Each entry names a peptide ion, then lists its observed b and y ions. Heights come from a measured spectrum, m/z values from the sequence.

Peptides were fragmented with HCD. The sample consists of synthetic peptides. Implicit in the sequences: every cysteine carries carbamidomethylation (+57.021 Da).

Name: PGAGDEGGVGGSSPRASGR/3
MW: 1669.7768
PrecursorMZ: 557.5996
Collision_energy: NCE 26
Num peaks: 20
155.081 22 b2
175.119 1 y1
226.119 18 b3
283.140 7 b4
322.185 1 y6^2
365.701 1 y7^2
398.167 38 b5
437.728 3 y9^2
466.239 19 y10^2
515.773 7 y11^2
527.210 8 b6
544.284 17 y12^2
572.794 87 y13^2
637.316 100 y14^2
641.253 2 b8
694.829 23 y15^2
723.340 58 y16^2
740.321 4 b9
758.859 55 y17^2
787.369 91 y18^2

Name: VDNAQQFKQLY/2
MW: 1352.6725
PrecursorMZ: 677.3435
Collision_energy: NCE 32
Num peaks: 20
182.081 100 y1
215.103 81 b2
295.165 47 y2
329.146 86 b3
400.183 57 b4
423.224 16 y3
466.235 7 b8^2
528.241 27 b5
530.265 8 b9^2
551.319 60 y4
656.300 27 b6
698.387 30 y5
803.368 28 b7
826.446 17 y6
931.463 23 b8
954.504 10 y7
1059.522 58 b9
1139.584 4 y9
1172.606 5 b10
1254.611 3 y10

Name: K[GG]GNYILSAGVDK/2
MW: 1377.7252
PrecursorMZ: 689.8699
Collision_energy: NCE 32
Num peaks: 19
147.113 25 y1
262.140 62 y2
300.167 22 b2
361.208 10 y3
414.210 25 b3
418.230 48 y4
483.269 1 y9^2
489.267 37 y5
576.299 91 y6
689.383 100 y7
802.467 57 y8
890.473 5 b7
961.510 4 b8
965.530 37 y9
1018.532 5 b9
1079.573 31 y10
1117.600 4 b10
1136.595 35 y11
1232.627 3 b11

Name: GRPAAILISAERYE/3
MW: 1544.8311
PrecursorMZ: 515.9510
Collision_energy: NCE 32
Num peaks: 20
148.060 3 y1
214.130 3 b2
283.674 4 b6^2
311.124 2 y2
340.216 13 b7^2
377.672 2 y6^2
382.220 1 b4
396.758 3 b8^2
440.274 2 b9^2
453.257 24 b5
467.225 9 y3
566.341 80 b6
596.267 21 y4
618.365 4 b12^2
667.305 31 y5
679.425 80 b7
754.337 100 y6
792.509 6 b8
867.421 28 y7
980.505 4 y8

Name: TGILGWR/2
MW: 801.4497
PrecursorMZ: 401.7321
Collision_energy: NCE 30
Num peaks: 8
159.076 16 b2
175.119 19 y1
272.160 15 b3
361.198 3 y2
418.220 55 y3
531.304 100 y4
644.388 22 y5
701.409 26 y6

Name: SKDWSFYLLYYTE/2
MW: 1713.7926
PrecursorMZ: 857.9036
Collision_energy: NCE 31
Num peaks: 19
148.060 27 y1
216.134 6 b2
249.108 100 y2
331.161 9 b3
412.171 20 y3
514.248 4 b8^2
517.241 8 b4
570.790 2 b9^2
575.235 6 y4
604.273 5 b5
652.322 3 b10^2
688.319 2 y5
751.341 7 b6
784.377 4 b12^2
914.404 13 b7
1027.488 24 b8
1140.572 37 b9
1303.636 24 b10
1466.699 6 b11